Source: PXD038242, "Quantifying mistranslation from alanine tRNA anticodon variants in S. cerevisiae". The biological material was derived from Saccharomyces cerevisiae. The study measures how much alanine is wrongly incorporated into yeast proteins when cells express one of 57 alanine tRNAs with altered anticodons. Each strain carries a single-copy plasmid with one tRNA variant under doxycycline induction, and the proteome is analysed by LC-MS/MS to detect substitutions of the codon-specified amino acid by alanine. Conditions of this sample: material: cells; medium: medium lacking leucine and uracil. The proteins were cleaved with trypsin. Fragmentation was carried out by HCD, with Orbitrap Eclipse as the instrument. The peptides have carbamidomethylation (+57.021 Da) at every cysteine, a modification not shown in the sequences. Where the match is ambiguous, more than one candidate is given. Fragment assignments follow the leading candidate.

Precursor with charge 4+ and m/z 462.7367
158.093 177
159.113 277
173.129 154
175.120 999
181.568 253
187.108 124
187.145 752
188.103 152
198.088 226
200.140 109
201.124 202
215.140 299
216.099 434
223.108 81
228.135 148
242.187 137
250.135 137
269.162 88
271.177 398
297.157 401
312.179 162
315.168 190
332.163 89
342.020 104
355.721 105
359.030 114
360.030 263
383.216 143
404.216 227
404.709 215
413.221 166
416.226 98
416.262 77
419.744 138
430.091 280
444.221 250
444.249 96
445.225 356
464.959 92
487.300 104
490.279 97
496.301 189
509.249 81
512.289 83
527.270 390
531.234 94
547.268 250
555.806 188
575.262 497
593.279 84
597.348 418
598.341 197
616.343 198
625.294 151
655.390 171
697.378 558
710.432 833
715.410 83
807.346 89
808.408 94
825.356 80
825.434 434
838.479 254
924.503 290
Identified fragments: 158.093 -> y1-NH3 | 175.120 -> y1 | 312.179 -> y2 | 404.216 -> y6-H2O^2 | 404.709 -> y6-NH3^2 | 413.221 -> y6^2 | 416.226 -> a4 | 444.221 -> b4 | 512.289 -> y8^2 | 527.270 -> y4 | 547.268 -> a5 | 555.806 -> y9^2 | 575.262 -> b5 | 697.378 -> y5 | 807.346 -> b7-H2O | 808.408 -> y6-NH3 | 825.356 -> b7 | 825.434 -> y6 | 924.503 -> y7
Ranked matches: {"GRETMYSVVQK[Acetyl]SQHR": "very high, 99%"}
PTMs: acetylation on K11; Calculated mass: 1846.9108 Da; Error: +3.7 ppm; Backbone bonds with an ion: 10 of 14; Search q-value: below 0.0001; Protein match: V-type proton ATPase catalytic subunit A (VMA1, P17255); Location: 326-340; Protein's organism: Saccharomyces cerevisiae; Observed mass: 1846.918 Da; Residues the ladder does not order: G1-T4, S12-Q13
Probably co-isolated: TILTIAHR, charge 2, m/z 462.79; its peaks: 215.140 -> b2 | 383.216 -> y3 | 496.301 -> y4 | 597.348 -> y5 | 710.432 -> y6